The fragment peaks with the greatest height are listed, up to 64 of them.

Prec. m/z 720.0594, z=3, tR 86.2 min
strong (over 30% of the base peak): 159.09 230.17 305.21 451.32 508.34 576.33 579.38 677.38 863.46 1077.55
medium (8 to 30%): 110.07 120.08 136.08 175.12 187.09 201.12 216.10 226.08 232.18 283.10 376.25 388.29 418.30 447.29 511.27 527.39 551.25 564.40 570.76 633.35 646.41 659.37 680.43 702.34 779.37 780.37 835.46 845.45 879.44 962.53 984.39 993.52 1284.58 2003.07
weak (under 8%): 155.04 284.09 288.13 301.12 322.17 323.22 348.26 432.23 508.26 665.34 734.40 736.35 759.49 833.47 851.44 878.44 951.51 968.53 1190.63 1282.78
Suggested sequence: [+304.2071]-AAETWVDISSNTAGK[+304.2071]
Certainty: secure, 99%
Lower-ranked matches: none
Cleavages seen: 12 of 14
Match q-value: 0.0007
From protein: Neutral alpha-glucosidase AB (Ganab, Q8BHN3)
Observed mass: 2157.156 Da
Termini: one end was not made by the enzyme
Order not shown by the fragments: S9-N11
Ions assigned: 677.38: b(4), 508.34: y(2), 1077.55: b(7), 159.09: immonium W, 451.32: y(1), 576.33: b(3), 863.46: b(5), 579.38: y(3), 305.21: tag ion, 659.37: b(4)-18, 845.45: b(5)-18, 962.53: b(6), 376.25: b(1), 835.46: a(5), 447.29: b(2), 201.12: int. IS, 680.43: y(4), 216.10: int. NT, 968.53: y(7), 1190.63: b(8), 348.26: a(1), 288.13: int. TW, 951.51: y(7)-17

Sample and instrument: Species sampled: Mus musculus. The protein sample was treated with trypsin for digestion. What were the spectra measured on? Orbitrap Fusion Lumos.